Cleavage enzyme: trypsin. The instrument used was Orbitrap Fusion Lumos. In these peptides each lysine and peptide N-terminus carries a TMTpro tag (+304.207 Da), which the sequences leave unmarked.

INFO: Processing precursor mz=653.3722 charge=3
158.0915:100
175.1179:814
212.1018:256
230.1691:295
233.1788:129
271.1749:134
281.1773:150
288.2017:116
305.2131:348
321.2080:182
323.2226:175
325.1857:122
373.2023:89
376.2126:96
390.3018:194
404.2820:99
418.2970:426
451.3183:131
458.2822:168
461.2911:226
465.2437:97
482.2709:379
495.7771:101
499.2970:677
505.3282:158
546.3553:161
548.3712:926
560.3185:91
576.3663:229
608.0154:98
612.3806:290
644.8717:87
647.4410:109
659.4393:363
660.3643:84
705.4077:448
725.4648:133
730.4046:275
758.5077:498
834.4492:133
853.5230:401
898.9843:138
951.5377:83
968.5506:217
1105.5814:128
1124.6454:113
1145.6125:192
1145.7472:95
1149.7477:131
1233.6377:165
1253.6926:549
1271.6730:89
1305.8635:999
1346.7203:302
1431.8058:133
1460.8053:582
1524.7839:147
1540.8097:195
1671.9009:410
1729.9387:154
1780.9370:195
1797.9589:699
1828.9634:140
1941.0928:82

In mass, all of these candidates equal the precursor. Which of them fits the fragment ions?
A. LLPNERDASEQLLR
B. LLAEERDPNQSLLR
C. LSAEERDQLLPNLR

Choose C, LSAEERDQLLPNLR. b and y ions matched to peaks: 4 for A, 4 for B and 20 for C.

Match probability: 99%
Peak identities: 158.0915 -> y1-NH3 | 175.1179 -> y1 | 212.1018 -> internal-PN | 271.1749 -> y2-NH3 | 288.2017 -> y2 | 305.2131 -> tag ion | 325.1857 -> internal-LPN | 390.3018 -> a1 | 418.2970 -> b1 | 482.2709 -> y4-NH3 | 495.7771 -> b6 2+ | 499.2970 -> y4 | 505.3282 -> b2 | 548.3712 -> a3 | 576.3663 -> b3 | 612.3806 -> y5 | 705.4077 -> b4 | 725.4648 -> y6 | 730.4046 -> b10 2+ | 834.4492 -> b5 | 853.5230 -> y7 | 968.5506 -> y8 | 1105.5814 -> b7 | 1124.6454 -> y9 | 1233.6377 -> b8 | 1253.6926 -> y10 | 1346.7203 -> b9 | 1540.8097 -> y13